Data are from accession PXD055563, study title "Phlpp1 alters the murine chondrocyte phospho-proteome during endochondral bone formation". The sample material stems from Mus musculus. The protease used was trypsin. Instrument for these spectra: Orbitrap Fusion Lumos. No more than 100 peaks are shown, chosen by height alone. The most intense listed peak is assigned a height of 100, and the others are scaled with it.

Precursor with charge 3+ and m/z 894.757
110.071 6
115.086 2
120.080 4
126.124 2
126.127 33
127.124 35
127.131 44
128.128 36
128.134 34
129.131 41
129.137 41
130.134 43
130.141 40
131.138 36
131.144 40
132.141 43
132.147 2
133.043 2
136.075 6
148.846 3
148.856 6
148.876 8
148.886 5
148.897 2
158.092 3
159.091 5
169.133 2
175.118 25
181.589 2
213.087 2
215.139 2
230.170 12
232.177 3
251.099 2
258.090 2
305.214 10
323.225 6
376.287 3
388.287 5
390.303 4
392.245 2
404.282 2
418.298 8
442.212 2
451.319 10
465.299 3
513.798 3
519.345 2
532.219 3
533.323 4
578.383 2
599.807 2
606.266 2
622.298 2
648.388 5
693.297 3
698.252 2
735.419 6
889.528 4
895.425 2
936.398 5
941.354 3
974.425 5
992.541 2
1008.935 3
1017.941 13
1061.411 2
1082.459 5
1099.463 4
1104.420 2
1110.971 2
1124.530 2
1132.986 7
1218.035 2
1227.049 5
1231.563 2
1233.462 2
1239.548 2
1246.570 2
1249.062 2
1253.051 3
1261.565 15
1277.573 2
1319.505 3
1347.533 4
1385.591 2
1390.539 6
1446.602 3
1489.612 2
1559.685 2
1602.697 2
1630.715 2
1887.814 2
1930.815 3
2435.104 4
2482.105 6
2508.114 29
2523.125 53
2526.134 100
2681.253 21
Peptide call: unassigned
Observed mass: 2681.249 Da